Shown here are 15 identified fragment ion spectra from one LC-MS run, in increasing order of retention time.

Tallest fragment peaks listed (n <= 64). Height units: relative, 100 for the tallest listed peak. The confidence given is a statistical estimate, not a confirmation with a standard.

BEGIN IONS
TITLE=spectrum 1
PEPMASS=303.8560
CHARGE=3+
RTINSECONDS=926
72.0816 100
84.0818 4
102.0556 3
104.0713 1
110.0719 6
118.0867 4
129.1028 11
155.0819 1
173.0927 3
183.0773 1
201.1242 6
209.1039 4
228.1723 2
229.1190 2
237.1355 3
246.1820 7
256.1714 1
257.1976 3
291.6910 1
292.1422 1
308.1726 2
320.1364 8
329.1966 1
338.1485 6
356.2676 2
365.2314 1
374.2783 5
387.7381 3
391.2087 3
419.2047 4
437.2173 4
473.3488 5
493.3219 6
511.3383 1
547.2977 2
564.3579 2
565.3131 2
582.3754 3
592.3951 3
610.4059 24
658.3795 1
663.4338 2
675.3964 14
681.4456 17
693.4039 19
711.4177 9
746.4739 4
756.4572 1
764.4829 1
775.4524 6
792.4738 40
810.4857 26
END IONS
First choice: VEAHVKKV, 95%
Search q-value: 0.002; Protein's organism: Homo sapiens; Residues whose order the peaks leave open: none
Ions assigned:
118.0867: y1
246.1820: y2
374.2783: y3
473.3488: y4
610.4059: y5
681.4456: y6
810.4857: y7
229.1190: b2
437.2173: b4
792.4738: b7
228.1723: y2-18
356.2676: y3-18
419.2047: b4-18
775.4524: b7-17
387.7381: b7-18^2+
201.1242: a2
764.4829: a7
209.1039: internal AH
237.1355: internal HV
257.1976: internal KK
308.1726: internal AHV
320.1364: internal EAH-18
338.1485: internal EAH
365.2314: internal HVK
72.0816: immonium V
84.0818: immonium K-17
102.0556: immonium E
110.0719: immonium H

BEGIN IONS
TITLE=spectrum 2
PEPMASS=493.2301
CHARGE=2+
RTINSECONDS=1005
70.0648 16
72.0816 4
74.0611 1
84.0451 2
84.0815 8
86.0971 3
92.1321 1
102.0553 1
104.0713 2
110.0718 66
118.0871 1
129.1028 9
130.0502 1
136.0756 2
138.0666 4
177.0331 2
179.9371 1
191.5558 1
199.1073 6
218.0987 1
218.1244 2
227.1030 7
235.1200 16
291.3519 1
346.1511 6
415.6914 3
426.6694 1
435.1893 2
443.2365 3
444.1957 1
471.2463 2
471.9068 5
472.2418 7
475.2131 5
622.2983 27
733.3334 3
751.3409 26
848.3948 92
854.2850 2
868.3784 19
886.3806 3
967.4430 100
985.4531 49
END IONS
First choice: HPESGCRTV, 98%
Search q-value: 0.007; Protein's organism: Homo sapiens; Residues whose order the peaks leave open: S4-T8
Ions assigned:
118.0871: y1
622.2983: y6
751.3409: y7
848.3948: y8
235.1200: b2
868.3784: b8
733.3334: y7-18
415.6914: y8-18^2+
346.1511: b3-18
985.4531: precursor
199.1073: internal PE-28
227.1030: internal PE
70.0648: immonium P
72.0816: immonium V
74.0611: immonium T
84.0451: immonium E-18
102.0553: immonium E
110.0718: immonium H

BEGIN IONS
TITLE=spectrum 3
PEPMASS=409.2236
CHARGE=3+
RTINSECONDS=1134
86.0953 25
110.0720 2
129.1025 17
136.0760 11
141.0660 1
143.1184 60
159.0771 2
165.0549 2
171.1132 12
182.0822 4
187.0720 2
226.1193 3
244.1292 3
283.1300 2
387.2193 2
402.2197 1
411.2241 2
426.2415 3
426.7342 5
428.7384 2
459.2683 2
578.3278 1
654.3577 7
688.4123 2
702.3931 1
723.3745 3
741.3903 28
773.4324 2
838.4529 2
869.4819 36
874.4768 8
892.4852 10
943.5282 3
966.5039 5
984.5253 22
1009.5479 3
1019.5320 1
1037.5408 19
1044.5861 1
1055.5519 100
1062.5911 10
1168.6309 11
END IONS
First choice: GLADKSSRKTY, 99%
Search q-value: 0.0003; Protein's organism: Homo sapiens; Residues whose order the peaks leave open: S7-R8
Ions assigned:
182.0822: y1
283.1300: y2
411.2241: y3
654.3577: y5
741.3903: y6
869.4819: y7
984.5253: y8
1055.5519: y9
1168.6309: y10
171.1132: b2
943.5282: b9
1044.5861: b10
723.3745: y6-18
426.2415: y7-18^2+
426.7342: y7-17^2+
966.5039: y8-18
1037.5408: y9-18
143.1184: a2
159.0771: internal AD-28
187.0720: internal AD
244.1292: internal DK
459.2683: internal KSSR
86.0953: immonium L/I
136.0760: immonium Y

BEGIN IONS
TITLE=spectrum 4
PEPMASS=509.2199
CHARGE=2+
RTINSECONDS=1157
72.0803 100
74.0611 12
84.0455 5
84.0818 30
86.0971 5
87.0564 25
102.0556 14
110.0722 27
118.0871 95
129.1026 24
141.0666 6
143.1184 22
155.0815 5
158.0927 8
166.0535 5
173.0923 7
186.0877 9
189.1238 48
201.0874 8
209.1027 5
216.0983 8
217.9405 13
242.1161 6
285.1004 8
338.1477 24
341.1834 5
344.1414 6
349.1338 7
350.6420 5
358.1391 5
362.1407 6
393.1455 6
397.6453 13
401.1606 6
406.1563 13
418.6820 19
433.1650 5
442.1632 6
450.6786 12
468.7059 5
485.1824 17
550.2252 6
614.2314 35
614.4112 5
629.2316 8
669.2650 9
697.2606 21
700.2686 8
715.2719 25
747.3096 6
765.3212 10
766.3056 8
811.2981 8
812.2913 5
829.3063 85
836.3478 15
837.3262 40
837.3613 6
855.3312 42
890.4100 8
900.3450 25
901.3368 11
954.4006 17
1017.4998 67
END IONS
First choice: AEHM[Oxidation]ETNAV, 99%
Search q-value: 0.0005; Protein's organism: Homo sapiens; Residues whose order the peaks leave open: A1-E2
Ions assigned:
118.0871: y1
189.1238: y2
201.0874: b2
338.1477: b3
485.1824: b4
614.2314: b5
715.2719: b6
358.1391: b6^2+
829.3063: b7
900.3450: b8
450.6786: b8^2+
550.2252: b5-64
697.2606: b6-18
349.1338: b6-18^2+
765.3212: b7-64
811.2981: b7-18
812.2913: b7-17
406.1563: b7-18^2+
442.1632: b8-17^2+
173.0923: a2
158.0927: internal NA-28
186.0877: internal NA
216.0983: internal TN
285.1004: internal HM[Oxidation]
72.0803: immonium V
74.0611: immonium T
84.0455: immonium E-18
87.0564: immonium N
102.0556: immonium E
110.0722: immonium H

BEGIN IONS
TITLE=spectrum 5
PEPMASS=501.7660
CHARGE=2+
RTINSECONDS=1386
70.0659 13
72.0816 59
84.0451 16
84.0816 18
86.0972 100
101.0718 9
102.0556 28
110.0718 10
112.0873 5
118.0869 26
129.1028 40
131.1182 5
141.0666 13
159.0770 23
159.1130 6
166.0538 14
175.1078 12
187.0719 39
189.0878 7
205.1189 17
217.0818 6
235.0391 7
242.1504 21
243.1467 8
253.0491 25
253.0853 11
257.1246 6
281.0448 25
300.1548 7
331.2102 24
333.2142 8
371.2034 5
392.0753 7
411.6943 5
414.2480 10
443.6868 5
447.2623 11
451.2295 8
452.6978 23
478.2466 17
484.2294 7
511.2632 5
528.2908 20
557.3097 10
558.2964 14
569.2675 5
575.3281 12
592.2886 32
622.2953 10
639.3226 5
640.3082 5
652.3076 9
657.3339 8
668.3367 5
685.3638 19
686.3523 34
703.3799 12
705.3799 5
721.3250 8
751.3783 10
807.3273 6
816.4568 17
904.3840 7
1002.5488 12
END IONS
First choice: GEIQQNKSV, 99%
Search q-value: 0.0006; Protein's organism: Homo sapiens; Residues whose order the peaks leave open: G1-E2
Ions assigned:
118.0869: y1
205.1189: y2
333.2142: y3
447.2623: y4
703.3799: y6
816.4568: y7
187.0719: b2
300.1548: b3
557.3097: y5-18
558.2964: y5-17
685.3638: y6-18
686.3523: y6-17
652.3076: b6-18
159.0770: a2
242.1504: internal IQ
243.1467: internal NK
257.1246: internal QQ
371.2034: internal QNK
72.0816: immonium V
84.0451: immonium E-18
84.0816: immonium K-17
86.0972: immonium L/I
101.0718: immonium Q
102.0556: immonium E

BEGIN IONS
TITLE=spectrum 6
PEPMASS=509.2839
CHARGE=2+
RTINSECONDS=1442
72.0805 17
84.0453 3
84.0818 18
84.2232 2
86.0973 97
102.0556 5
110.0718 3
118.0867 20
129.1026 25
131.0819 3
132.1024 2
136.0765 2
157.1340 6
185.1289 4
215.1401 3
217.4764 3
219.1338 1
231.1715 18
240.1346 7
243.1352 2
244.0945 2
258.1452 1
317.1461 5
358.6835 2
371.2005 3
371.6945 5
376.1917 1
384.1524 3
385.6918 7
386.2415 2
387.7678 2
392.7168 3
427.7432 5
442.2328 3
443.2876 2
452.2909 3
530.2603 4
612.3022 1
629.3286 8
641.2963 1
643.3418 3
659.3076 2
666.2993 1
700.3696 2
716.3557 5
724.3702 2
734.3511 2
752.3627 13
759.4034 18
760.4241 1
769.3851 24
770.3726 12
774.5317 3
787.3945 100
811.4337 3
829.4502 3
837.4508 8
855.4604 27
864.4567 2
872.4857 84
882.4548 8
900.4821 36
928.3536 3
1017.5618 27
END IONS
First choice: KEKNESAIV, 99%
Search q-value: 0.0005; Protein's organism: Homo sapiens; Residues whose order the peaks leave open: K1-E2, N4-E5
Ions assigned:
118.0867: y1
231.1715: y2
760.4241: y7
258.1452: b2
386.2415: b3
629.3286: b5
716.3557: b6
358.6835: b6^2+
787.3945: b7
900.4821: b8
240.1346: b2-18
612.3022: b5-17
769.3851: b7-18
770.3726: b7-17
385.6918: b7-17^2+
442.2328: b8-17^2+
759.4034: a7
872.4857: a8
1017.5618: precursor
157.1340: internal AI-28
185.1289: internal AI
244.0945: internal NE
72.0805: immonium V
84.0453: immonium E-18
84.0818: immonium K-17
86.0973: immonium L/I
102.0556: immonium E

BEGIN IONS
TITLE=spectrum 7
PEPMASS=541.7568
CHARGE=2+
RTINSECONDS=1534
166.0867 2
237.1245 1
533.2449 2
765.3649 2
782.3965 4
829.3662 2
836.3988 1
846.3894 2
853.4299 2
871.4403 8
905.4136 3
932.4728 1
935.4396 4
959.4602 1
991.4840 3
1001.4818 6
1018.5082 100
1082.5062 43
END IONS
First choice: RM[Oxidation]RGEAEAF, 90%
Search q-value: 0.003; Protein's organism: Homo sapiens; Residues whose order the peaks leave open: R1-E7
Ions assigned:
166.0867: y1
237.1245: y2
846.3894: b7
829.3662: b7-17
853.4299: b8-64
533.2449: precursor-17^2+
1082.5062: precursor

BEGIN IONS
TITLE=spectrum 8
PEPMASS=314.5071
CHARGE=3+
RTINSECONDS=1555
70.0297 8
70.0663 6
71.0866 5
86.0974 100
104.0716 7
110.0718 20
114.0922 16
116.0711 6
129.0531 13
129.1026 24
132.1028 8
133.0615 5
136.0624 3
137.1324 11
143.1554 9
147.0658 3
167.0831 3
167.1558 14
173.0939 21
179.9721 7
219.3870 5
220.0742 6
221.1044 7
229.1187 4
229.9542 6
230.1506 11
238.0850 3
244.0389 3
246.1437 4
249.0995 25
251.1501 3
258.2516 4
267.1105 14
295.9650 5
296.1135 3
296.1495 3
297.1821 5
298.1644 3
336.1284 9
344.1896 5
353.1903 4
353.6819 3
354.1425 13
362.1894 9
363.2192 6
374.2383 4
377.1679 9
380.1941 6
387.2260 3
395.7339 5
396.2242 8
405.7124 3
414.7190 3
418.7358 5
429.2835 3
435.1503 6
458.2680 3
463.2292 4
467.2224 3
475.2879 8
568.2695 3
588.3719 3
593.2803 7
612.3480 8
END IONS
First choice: SEHITKNI, 99%
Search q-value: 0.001; Protein's organism: Homo sapiens; Residues whose order the peaks leave open: S1-E2
Ions assigned:
132.1028: y1
246.1437: y2
374.2383: y3
475.2879: y4
588.3719: y5
363.2192: y6^2+
354.1425: b3
467.2224: b4
568.2695: b5
405.7124: b7^2+
114.0922: y1-18
229.1187: y2-17
458.2680: y4-17
418.7358: y7-18^2+
336.1284: b3-18
380.1941: internal EHI
86.0974: immonium L/I
110.0718: immonium H

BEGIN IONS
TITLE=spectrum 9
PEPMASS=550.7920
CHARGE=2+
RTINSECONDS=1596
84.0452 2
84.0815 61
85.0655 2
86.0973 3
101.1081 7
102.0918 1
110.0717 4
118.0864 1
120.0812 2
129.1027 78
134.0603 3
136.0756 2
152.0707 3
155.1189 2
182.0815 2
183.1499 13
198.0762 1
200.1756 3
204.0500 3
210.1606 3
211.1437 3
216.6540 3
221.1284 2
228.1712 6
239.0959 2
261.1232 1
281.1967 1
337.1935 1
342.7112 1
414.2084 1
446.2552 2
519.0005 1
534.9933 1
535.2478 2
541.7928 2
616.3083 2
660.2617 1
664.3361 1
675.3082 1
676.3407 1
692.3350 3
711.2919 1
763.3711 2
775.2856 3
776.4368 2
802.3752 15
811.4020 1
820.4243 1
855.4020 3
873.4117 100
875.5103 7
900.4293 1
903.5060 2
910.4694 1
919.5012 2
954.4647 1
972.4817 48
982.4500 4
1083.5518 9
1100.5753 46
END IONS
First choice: KIGGEPHISY, 90%
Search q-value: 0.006; Protein's organism: Homo sapiens; Residues whose order the peaks leave open: I2-G3, G4-E5, P6-S9
Ions assigned:
182.0815: y1
616.3083: y5
802.3752: y7
972.4817: y9
919.5012: b9
954.4647: y9-18
281.1967: b3-18
101.1081: a1
1100.5753: precursor
84.0452: immonium E-18
84.0815: immonium K-17
86.0973: immonium L/I
110.0717: immonium H
136.0756: immonium Y

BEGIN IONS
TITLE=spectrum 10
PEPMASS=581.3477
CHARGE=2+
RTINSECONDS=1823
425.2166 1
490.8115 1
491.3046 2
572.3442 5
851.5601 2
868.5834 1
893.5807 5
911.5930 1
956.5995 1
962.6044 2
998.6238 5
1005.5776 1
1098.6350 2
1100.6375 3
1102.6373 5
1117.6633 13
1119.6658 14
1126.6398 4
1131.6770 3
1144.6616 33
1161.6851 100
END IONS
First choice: RLLPTRRSY, 90%
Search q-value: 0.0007; Protein's organism: Homo sapiens; Residues whose order the peaks leave open: L2-R6
Ions assigned:
425.2166: y3
1005.5776: y8
893.5807: b7
490.8115: b8^2+
962.6044: b8-18
572.3442: precursor-18^2+
1161.6851: precursor

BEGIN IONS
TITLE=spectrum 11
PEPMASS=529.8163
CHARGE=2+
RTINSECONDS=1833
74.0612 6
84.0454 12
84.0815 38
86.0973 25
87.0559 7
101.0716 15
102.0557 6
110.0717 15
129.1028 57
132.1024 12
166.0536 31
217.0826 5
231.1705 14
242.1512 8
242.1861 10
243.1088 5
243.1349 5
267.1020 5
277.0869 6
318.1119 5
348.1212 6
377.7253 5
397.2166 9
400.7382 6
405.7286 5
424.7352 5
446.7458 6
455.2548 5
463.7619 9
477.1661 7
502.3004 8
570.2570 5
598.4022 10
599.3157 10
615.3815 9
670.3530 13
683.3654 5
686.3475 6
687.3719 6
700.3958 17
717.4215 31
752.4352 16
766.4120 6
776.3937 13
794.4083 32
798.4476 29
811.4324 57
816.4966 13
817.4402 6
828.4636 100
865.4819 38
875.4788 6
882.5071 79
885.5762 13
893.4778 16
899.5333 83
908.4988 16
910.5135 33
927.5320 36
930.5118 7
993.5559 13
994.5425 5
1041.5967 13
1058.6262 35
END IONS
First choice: KLKSENQVL, 99%
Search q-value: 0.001; Protein's organism: Homo sapiens; Residues whose order the peaks leave open: K3-N6
Ions assigned:
132.1024: y1
231.1705: y2
817.4402: y7
930.5118: y8
242.1861: b2
700.3958: b6
828.4636: b7
927.5320: b8
683.3654: b6-17
811.4324: b7-17
405.7286: b7-18^2+
910.5135: b8-17
455.2548: b8-18^2+
899.5333: a8
1058.6262: precursor
84.0454: immonium E-18
84.0815: immonium K-17
86.0973: immonium L/I
87.0559: immonium N
101.0716: immonium Q
102.0557: immonium E

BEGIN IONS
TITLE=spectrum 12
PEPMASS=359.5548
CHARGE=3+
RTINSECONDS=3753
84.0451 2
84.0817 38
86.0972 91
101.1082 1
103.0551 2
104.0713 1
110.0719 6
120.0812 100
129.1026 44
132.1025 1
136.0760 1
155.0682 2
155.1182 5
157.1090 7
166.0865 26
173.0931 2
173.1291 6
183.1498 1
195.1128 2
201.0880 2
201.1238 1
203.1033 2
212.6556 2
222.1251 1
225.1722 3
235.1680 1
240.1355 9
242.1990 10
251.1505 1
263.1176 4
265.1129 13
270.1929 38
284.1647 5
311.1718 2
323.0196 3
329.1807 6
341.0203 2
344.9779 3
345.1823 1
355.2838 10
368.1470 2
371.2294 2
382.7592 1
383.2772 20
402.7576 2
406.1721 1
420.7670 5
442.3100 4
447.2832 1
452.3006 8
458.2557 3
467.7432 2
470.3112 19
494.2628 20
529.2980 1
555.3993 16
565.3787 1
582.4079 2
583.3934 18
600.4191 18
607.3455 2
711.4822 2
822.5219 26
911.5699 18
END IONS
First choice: RLLSIKEAF, 99%
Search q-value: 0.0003; Protein's organism: Homo sapiens; Residues whose order the peaks leave open: R1-L2
Ions assigned:
166.0865: y1
494.2628: y4
607.3455: y5
270.1929: b2
383.2772: b3
470.3112: b4
583.3934: b5
711.4822: b6
420.7670: b7^2+
911.5699: b8
452.3006: b4-18
565.3787: b5-18
822.5219: b7-18
447.2832: b8-18^2+
242.1990: a2
355.2838: a3
555.3993: a5
173.0931: internal EA-28
173.1291: internal LS-28
201.0880: internal EA
201.1238: internal LS
311.1718: internal KEA-18
329.1807: internal KEA
371.2294: internal IKE
84.0451: immonium E-18
84.0817: immonium K-17
86.0972: immonium L/I
101.1082: immonium K
120.0812: immonium F

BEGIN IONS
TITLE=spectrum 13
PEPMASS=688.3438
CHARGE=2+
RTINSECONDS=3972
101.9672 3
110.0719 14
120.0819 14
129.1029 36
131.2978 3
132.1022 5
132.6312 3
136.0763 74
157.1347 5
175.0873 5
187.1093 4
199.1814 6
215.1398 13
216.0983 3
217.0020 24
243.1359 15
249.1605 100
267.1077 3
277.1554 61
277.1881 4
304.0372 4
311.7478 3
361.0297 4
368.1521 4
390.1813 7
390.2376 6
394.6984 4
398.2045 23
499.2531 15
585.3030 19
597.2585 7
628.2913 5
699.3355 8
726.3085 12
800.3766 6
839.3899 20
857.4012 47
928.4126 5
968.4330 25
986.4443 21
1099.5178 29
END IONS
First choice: YLLEGTAETHEL, 99%
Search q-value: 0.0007; Protein's organism: Homo sapiens; Residues whose order the peaks leave open: Y1-L2, H10-E11
Ions assigned:
132.1022: y1
398.2045: y3
499.2531: y4
628.2913: y5
699.3355: y6
800.3766: y7
857.4012: y8
986.4443: y9
1099.5178: y10
277.1554: b2
390.2376: b3
243.1359: y2-18
839.3899: y8-18
968.4330: y9-18
249.1605: a2
267.1077: internal HE
110.0719: immonium H
136.0763: immonium Y

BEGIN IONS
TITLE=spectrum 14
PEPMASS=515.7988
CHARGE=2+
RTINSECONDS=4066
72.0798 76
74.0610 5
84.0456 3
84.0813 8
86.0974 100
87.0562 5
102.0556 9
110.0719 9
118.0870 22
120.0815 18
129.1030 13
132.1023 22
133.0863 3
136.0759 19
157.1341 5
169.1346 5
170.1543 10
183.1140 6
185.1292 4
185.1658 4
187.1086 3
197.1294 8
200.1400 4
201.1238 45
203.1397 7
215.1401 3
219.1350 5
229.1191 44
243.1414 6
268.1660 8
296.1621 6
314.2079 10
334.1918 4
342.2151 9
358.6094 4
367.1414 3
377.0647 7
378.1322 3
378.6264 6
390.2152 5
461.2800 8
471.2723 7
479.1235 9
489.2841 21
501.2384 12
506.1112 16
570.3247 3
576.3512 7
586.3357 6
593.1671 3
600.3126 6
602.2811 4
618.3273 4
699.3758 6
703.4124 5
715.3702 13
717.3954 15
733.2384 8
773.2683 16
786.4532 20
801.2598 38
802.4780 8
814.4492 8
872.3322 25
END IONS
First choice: VEVNKFPVV, 90%
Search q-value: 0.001; Protein's organism: Homo sapiens; Residues whose order the peaks leave open: V1-E2, N4-K5
Ions assigned:
118.0870: y1
314.2079: y3
461.2800: y4
703.4124: y6
802.4780: y7
229.1191: b2
570.3247: b5
717.3954: b6
814.4492: b7
699.3758: b6-18
201.1238: a2
786.4532: a7
342.2151: internal VNK
390.2152: internal NKF
489.2841: internal VNKF
72.0798: immonium V
84.0456: immonium E-18
84.0813: immonium K-17
87.0562: immonium N
102.0556: immonium E
120.0815: immonium F

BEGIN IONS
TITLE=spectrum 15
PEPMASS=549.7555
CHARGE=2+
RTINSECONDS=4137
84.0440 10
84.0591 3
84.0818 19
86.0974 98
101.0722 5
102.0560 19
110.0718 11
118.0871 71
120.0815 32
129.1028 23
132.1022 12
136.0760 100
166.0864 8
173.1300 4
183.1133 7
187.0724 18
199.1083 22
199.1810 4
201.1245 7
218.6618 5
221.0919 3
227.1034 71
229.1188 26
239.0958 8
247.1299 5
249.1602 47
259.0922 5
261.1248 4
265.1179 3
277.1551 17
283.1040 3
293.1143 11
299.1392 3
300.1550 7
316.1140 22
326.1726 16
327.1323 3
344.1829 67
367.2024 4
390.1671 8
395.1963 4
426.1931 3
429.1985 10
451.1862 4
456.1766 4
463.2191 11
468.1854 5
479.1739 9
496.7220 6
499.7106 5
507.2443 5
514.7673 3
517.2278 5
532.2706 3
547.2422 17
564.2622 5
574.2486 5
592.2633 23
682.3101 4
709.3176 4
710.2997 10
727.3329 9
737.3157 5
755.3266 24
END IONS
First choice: YLGEEYPEV, 99%
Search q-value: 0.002; Protein's organism: Homo sapiens; Residues whose order the peaks leave open: Y1-L2, G3-E4
Ions assigned:
118.0871: y1
247.1299: y2
344.1829: y3
507.2443: y4
277.1551: b2
463.2191: b4
592.2633: b5
755.3266: b6
229.1188: y2-18
326.1726: y3-18
574.2486: b5-18
737.3157: b6-18
249.1602: a2
727.3329: a6
187.0724: internal GE
199.1083: internal PE-28
227.1034: internal PE
259.0922: internal EE
261.1248: internal YP
265.1179: internal EY-28
293.1143: internal EY
300.1550: internal LGE
316.1140: internal GEE
390.1671: internal EYP
429.1985: internal LGEE
84.0440: immonium E-18
86.0974: immonium L/I
102.0560: immonium E
136.0760: immonium Y

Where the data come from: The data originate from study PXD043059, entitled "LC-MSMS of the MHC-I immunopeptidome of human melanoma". Sample from Homo sapiens. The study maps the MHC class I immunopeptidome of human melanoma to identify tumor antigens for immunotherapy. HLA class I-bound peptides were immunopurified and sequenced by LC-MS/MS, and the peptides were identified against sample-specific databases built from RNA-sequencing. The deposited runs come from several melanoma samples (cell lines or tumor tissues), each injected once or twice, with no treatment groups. Tissue or cell lysis in CHAPS buffer, MHC I immunoprecipitation with W6/32 antibody beads, acid elution, C18 stage-tip peptide isolation; nanoLC-MS/MS on Orbitrap (Q Exactive HF / HF-X), positive mode, data-dependent acquisition. The peptides under study were measured in the absence of a protease digestion step.